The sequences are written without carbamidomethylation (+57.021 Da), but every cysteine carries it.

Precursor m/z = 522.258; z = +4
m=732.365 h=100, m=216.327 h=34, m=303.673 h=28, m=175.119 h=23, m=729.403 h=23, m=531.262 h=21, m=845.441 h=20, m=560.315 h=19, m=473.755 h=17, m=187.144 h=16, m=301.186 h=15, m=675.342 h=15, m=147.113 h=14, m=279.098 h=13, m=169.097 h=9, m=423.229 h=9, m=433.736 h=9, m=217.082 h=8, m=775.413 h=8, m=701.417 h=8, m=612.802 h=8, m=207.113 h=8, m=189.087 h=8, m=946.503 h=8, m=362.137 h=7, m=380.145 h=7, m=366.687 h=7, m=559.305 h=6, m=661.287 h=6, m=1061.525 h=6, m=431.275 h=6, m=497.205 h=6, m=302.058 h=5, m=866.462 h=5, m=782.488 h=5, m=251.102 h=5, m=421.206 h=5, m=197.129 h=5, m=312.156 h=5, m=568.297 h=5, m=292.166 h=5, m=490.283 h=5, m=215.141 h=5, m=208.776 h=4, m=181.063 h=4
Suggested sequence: YKEIQEAYDTLGDEQKR
How sure: 0.99
Close rivals: none found
Chemical formula: C90H140N24O33
Share of listed intensity explained: 61%
Bond coverage: 11 of 16
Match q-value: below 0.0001
From protein: Chaperone protein DnaJ (dnaJ, Q8DWH2)
Order not shown by the fragments: Y1-K2, I4-A7, Q15-K16
Peak labels:
m=732.365 h=100 y6, m=216.327 h=34 none, m=303.673 h=28 none, m=175.119 h=23 y1, m=729.403 h=23 none, m=531.262 h=21 y9++, m=845.441 h=20 y7, m=560.315 h=19 y4, m=473.755 h=17 y8++, m=187.144 h=16 int(TL-CO), m=301.186 h=15 none, m=675.342 h=15 y5, m=147.113 h=14 none, m=279.098 h=13 int(YD), m=169.097 h=9 none, m=423.229 h=9 y7++, m=433.736 h=9 none, m=217.082 h=8 int(DT), m=775.413 h=8 none, m=701.417 h=8 none, m=612.802 h=8 y10++, m=207.113 h=8 none, m=189.087 h=8 int(DT-CO), m=946.503 h=8 y8, m=362.137 h=7 int(YDT-H2O), m=380.145 h=7 int(YDT), m=366.687 h=7 y6++, m=559.305 h=6 none, m=661.287 h=6 none, m=1061.525 h=6 y9, m=431.275 h=6 y3, m=497.205 h=6 none, m=302.058 h=5 none, m=866.462 h=5 none, m=782.488 h=5 none, m=251.102 h=5 int(YD-CO), m=421.206 h=5 b3, m=197.129 h=5 int(TL-H2O), m=312.156 h=5 none, m=568.297 h=5 none, m=292.166 h=5 b2, m=490.283 h=5 none, m=215.141 h=5 int(TL), m=208.776 h=4 none, m=181.063 h=4 none

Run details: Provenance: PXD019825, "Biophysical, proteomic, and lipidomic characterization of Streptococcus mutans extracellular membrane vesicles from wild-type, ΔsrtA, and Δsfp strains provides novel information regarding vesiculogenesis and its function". Organism: Streptococcus mutans serotype C. Conditions of this sample: material: cytoplasmic membrane; medium: Terleckyj defined medium; genotype: wild type. Digestion enzyme: trypsin. MS/MS acquired on Q Exactive HF.